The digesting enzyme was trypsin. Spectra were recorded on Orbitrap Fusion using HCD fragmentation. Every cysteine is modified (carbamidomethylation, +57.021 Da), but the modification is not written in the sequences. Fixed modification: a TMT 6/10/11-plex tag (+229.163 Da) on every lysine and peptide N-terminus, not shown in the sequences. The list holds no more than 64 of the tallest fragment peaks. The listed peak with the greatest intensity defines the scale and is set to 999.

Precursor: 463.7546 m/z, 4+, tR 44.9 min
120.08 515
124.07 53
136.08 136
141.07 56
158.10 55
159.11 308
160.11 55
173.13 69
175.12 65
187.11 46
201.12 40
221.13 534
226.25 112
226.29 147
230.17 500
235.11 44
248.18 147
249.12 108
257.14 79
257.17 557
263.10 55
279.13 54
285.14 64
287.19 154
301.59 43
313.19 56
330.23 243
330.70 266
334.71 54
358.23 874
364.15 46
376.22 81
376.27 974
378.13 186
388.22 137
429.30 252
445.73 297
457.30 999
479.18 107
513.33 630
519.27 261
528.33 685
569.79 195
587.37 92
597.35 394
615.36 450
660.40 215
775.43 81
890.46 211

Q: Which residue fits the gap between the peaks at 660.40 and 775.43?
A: Observed difference: 115.03. Matching residue: aspartate (D). Residue mass: 115.03.

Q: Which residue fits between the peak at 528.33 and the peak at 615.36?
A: gap=87.03; residue=serine (S); residue mass=87.03

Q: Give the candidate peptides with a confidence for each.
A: GAVASVTFDDFHK - confident, 99%

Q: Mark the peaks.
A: 457.30 [b3+], 376.27 [y1+], 358.23 [b2+], 528.33 [b4+], 513.33 [y2+], 257.17 [y2++], 221.13 [TF-CO internal], 120.08 [immonium F], 230.17 [intact tag], 615.36 [b5+], 597.35 [b5-H2O+], 159.11 [SV-CO internal], 445.73 [y5++], 330.70 [y3++], 519.27 [y6++], 429.30 [a3+], 330.23 [a2+], 660.40 [y3+], 890.46 [y5+], 569.79 [y7++], 378.13 [FDD internal], 287.19 [b1+], 388.22 [y4++], 249.12 [TF internal], 479.18 [TFDD internal], 587.37 [a5+], 775.43 [y4+], 257.14 [FH-CO internal], 173.13 [VT-CO internal], 285.14 [FH internal], 263.10 [FD internal], 160.11 [SV-CO internal iso1], 364.15 [TFD internal], 187.11 [SV internal], 235.11 [FD-CO internal], 201.12 [VT internal]

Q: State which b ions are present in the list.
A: b1, b2, b3, b4 and b5.

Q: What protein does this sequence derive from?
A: Major vault protein (MVP, Q14764), residues 581 to 593.